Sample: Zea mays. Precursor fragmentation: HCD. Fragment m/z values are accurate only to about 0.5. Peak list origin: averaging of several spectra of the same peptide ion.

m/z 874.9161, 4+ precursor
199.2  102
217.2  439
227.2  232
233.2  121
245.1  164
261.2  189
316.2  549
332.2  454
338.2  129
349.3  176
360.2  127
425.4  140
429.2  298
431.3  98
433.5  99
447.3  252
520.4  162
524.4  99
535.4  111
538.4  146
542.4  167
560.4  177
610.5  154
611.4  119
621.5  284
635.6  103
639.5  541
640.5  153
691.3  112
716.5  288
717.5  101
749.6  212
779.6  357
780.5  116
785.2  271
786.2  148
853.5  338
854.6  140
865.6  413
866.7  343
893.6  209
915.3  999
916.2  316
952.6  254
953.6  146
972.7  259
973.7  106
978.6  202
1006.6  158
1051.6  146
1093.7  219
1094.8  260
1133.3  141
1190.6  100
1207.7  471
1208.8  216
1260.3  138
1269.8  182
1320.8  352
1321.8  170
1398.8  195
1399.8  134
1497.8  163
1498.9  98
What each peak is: y3 +GGK at 261.2; y4 +A at 332.2; y5 +D at 447.3; y6 +L at 560.4; y8 +GV at 716.5; y9 +H at 853.5; y10 +V at 952.6; y11 +V at 1051.6; y13 +SM at 1269.8; y13^2 at 635.6; y14 +E at 1398.8; y15 +V at 1497.8; y15^2 at 749.6; y16^2 +A at 785.2; y18^2 +PY at 915.3; y18^3 at 610.5; y19^2 +D at 972.7; y21^2 +DE at 1094.8; y24^2 +SDE at 1260.3; b3 +SLH at 338.2; b4 +S at 425.4; b5 +L at 538.4; b6 +T at 639.5; b8 +PE at 865.6; b8^2 at 433.5; b9 +I at 978.6; y6-H2O at 542.4; y23-H2O^2 at 1207.7; b5-H2O at 520.4; b6-H2O at 621.5; b6 isotope at 640.5; y8 isotope at 717.5; y9 isotope at 854.6; y10 isotope at 953.6; y14 isotope at 1399.8; y15 isotope at 1498.9
Call: SLHSLTPEISDEDEDPYAVESMVVHGVLDAGGK
How sure: high
Alternatives: none in contention
Mods: none
Molecular formula: C150H234N38O56S
Share of listed intensity explained: 60%
Backbone bonds with an ion: 21 of 32